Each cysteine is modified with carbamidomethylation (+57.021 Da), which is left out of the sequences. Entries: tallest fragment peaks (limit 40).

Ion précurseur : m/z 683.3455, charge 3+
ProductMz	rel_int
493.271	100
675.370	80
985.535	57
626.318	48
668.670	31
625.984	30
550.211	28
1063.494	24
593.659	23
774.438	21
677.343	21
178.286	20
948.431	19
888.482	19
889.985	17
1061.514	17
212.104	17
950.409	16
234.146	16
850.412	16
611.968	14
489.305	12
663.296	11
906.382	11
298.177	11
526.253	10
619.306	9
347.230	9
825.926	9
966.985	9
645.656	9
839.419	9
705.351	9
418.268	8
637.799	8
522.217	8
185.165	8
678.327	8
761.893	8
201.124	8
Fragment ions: 234.146 y2+ | 347.230 y3+ | 418.268 y4+ | 489.305 y5+ | 675.370 y7+ | 774.438 y8+ | 888.482 y9+ | 985.535 y10+ | 493.271 y10++ | 619.306 y12++ | 705.351 y14++ | 761.893 y15++ | 526.253 b5+ | 950.409 b9+ | 1063.494 b10+ | 201.124 y4-NH3++ | 677.343 parent-H2O+++ | 212.104 internal PN
Match: LGPEEITADIPNVGEAALSK and an aluminium ion in place of three protons (+23.958 Da), position not fixed by the fragments (0.90)
From protein: DNA-directed RNA polymerase subunit beta (rpoB, P0A8V4)
Location: 845-864
Species: Escherichia coli

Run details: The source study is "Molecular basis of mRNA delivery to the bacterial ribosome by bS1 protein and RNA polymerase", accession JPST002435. Origin (species): Escherichia coli. The study examines how the 30S ribosomal subunit is recruited to mRNAs by ribosomal protein bS1 and RNA polymerase, combining cryo-EM, single-molecule fluorescence and whole-cell cross-linking mass spectrometry. These runs are peptide size-exclusion fractions of one cross-linked E. coli sample enriched by RNA polymerase (RpoB) pull-down, each injected once or twice. Recorded for this sample: fraction: peptide SEC fraction 7. Proteolysis: trypsin. The spectra come from Orbitrap Fusion Lumos, and fragmentation was by HCD.